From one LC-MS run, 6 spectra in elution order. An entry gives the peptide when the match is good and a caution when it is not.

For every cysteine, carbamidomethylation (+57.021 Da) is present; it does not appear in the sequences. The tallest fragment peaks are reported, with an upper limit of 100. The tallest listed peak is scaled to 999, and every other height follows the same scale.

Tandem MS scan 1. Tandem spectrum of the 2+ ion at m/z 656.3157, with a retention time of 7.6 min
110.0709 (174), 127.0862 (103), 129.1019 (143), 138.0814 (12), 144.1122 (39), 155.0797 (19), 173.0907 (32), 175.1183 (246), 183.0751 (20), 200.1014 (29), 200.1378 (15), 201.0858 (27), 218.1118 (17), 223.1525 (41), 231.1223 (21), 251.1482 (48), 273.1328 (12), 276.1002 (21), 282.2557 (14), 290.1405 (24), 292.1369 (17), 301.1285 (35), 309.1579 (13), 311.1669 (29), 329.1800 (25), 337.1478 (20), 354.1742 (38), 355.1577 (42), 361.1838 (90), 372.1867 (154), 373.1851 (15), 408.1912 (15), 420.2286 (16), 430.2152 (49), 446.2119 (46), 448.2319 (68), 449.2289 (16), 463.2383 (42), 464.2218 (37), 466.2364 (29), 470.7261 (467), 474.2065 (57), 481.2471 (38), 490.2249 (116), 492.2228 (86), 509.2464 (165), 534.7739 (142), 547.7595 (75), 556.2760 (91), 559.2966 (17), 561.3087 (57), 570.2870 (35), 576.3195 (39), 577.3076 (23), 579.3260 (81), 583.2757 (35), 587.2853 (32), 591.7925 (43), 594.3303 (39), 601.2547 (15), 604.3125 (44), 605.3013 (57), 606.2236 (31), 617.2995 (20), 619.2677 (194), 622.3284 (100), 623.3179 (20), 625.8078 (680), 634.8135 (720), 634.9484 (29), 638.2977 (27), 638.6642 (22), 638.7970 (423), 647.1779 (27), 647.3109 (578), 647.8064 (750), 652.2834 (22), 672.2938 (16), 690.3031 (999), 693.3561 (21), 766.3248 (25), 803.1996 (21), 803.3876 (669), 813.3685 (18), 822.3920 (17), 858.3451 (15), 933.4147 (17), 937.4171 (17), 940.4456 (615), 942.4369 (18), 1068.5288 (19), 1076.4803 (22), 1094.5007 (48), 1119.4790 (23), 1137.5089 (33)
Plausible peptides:
  EAK[Carbamyl]HIAEEADR 0.90
What each peak is: y(1) at 175.1183, y(2) at 290.1405, y(3) at 361.1838, y(4) at 490.2249, y(5) at 619.2677, y(6) at 690.3031, y(7) at 803.3876, y(8) at 940.4456, y(8)++ at 470.7261, y(9)++ at 556.2760, y(10)++ at 591.7925, b(2) at 201.0858, b(3) at 372.1867, b(4) at 509.2464, b(5) at 622.3284, b(6) at 693.3561, b(10) at 1137.5089, y(5)-H2O at 601.2547, y(5)-H2O++ at 301.1285, y(6)-H2O at 672.2938, y(9)-NH3++ at 547.7595, y(10)-NH3++ at 583.2757, b(2)-H2O at 183.0751, b(3)-H2O at 354.1742, b(3)-NH3 at 355.1577, b(4)-NH3 at 492.2228, b(5)-H2O at 604.3125, b(5)-NH3 at 605.3013, a(2) at 173.0907, a(4) at 481.2471, a(5) at 594.3303, p-H2O++ at 647.3109, p-NH3++ at 647.8064, int HI-CO at 223.1525, int HI at 251.1482, Imm-H at 110.0709

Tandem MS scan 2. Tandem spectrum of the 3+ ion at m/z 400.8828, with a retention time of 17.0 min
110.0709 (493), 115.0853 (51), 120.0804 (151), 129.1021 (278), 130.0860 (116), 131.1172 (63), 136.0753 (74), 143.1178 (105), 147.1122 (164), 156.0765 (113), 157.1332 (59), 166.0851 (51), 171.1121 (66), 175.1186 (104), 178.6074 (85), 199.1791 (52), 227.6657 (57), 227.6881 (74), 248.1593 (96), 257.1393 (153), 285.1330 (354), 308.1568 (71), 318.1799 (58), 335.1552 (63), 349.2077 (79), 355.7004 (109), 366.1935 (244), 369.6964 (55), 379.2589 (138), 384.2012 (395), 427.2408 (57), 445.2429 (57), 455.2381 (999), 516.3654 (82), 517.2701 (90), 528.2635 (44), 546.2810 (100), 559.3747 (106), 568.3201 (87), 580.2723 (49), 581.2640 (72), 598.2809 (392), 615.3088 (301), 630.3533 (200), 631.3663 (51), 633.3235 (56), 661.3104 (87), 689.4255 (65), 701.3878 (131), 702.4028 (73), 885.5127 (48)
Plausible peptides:
  HFVALST[Dehydrated]NTTK 0.65
  HFVALS[Dehydrated]TNTTK 0.10
  HFVALSTNT[Dehydrated]TK 0.10
  none of these 0.15
What each peak is for the first candidate: y(1) at 147.1122, y(2) at 248.1593, y(3) at 349.2077, y(5) at 546.2810, y(6) at 633.3235, b(2) at 285.1330, b(3) at 384.2012, b(4) at 455.2381, b(5) at 568.3201, b(7)++ at 369.6964, y(1)-H2O at 129.1021, y(1)-NH3 at 130.0860, y(4)-H2O at 445.2429, y(6)-H2O at 615.3088, y(6)-H2O++ at 308.1568, b(3)-H2O at 366.1935, a(2) at 257.1393, a(4) at 427.2408, int VA-CO at 143.1178, int VA at 171.1121, int FVA at 318.1799, Imm-H at 110.0709, Imm-F at 120.0804

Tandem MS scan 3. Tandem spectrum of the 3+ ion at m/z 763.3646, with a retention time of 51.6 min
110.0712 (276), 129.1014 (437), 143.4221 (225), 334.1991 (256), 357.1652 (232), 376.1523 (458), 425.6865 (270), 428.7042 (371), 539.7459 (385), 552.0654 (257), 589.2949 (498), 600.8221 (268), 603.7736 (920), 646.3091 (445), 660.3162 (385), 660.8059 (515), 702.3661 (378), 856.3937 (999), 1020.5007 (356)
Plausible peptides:
  HTTCNHVVEQLLPTSAWGTH 0.90
What each peak is: y(8) at 856.3937, y(8)++ at 428.7042, b(6)++ at 376.1523, b(7)++ at 425.6865, b(9)++ at 539.7459, b(10)++ at 603.7736, b(11)++ at 660.3162, Imm-H at 110.0712

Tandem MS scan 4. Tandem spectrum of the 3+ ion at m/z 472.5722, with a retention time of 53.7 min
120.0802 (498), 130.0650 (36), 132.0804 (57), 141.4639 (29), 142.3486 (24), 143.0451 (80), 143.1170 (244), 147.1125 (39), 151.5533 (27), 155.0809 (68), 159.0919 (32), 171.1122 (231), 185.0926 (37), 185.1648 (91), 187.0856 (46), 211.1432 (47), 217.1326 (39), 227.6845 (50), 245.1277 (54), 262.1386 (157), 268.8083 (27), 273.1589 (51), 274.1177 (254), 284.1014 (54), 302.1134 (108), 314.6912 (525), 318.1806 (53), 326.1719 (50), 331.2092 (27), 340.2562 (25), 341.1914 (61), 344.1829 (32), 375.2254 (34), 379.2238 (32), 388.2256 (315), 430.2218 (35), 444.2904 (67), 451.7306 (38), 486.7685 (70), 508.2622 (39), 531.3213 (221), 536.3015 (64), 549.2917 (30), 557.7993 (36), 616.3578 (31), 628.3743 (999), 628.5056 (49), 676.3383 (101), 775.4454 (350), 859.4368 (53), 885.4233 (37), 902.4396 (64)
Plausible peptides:
  DWVLNEFK[Carbamyl]HGK 0.40
  none of these 0.60
What each peak is: y(1) at 147.1125, y(3) at 341.1914, y(7) at 902.4396, y(7)++ at 451.7306, y(8)++ at 508.2622, y(9)++ at 557.7993, b(2) at 302.1134, y(7)-NH3 at 885.4233, y(9)-NH3++ at 549.2917, b(2)-H2O at 284.1014, a(2) at 274.1177, Imm-F at 120.0802, Imm-W at 159.0919

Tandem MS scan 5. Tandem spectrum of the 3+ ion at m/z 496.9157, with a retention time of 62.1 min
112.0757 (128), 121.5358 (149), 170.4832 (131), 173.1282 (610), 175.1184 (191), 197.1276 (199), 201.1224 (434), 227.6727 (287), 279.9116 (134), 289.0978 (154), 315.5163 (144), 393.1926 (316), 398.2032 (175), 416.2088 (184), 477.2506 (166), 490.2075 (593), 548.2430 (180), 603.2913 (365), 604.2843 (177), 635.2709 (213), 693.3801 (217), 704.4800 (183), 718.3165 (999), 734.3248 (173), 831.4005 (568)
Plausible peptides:
  TVQSLEIDLD[Dehydrated]SMR 0.85
  none of these 0.15
What each peak is: y(1) at 175.1184, y(3) at 393.1926, y(4) at 490.2075, y(5) at 603.2913, y(6) at 718.3165, y(7) at 831.4005, b(2) at 201.1224, b(4) at 416.2088, b(4)-H2O at 398.2032, a(2) at 173.1282

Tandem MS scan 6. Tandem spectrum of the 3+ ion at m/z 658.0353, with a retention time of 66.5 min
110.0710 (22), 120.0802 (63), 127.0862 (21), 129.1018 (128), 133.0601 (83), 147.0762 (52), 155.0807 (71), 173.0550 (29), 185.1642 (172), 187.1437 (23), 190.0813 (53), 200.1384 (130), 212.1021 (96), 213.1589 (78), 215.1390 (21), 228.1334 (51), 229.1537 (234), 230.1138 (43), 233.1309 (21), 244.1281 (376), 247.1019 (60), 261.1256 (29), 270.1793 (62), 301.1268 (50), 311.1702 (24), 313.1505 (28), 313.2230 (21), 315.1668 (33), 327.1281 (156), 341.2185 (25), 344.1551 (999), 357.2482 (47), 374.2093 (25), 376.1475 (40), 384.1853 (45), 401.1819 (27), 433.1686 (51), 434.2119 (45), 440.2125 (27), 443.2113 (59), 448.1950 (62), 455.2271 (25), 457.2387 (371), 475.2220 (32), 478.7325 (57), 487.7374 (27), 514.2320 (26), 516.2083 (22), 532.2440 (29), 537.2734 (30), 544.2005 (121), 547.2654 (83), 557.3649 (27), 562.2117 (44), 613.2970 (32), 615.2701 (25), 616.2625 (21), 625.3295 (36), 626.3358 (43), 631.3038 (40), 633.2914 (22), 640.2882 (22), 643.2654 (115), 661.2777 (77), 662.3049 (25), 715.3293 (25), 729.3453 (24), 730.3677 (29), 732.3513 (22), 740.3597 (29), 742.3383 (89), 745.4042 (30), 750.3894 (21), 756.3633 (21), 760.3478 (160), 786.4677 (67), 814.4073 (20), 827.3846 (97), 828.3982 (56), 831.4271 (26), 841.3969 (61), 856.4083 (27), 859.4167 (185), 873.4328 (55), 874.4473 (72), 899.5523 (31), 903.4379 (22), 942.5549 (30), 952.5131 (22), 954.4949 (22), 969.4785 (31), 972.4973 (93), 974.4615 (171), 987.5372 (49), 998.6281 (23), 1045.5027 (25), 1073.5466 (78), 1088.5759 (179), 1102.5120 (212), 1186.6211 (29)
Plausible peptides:
  YHFVPGTTAVLTQTVKPL 0.99
What each peak is: y(2) at 229.1537, y(3) at 357.2482, y(5) at 557.3649, y(7) at 786.4677, y(8) at 899.5523, y(9) at 998.6281, b(2) at 301.1268, b(3) at 448.1950, b(4) at 547.2654, b(8) at 903.4379, b(9) at 974.4615, b(9)++ at 487.7374, b(10) at 1073.5466, b(10)++ at 537.2734, b(11) at 1186.6211, y(5)-H2O++ at 270.1793, b(8)-H2O++ at 443.2113, b(9)-H2O++ at 478.7325, Imm-H at 110.0710, Imm-F at 120.0802

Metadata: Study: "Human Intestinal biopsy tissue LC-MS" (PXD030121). The analysed material came from Homo sapiens. Proteomic analysis of colon biopsy tissue from ulcerative colitis patients, comparing responders and non-responders to infliximab, and severe versus mild disease without infliximab history. The aim is to identify candidate drug targets and predictors of non-response to infliximab. Sample details: material: colon biopsy tissue; clinical group: severe ulcerative colitis; treatment: none (no infliximab history). Digestion protease: trypsin. Setup: Orbitrap Exploris 480, HCD.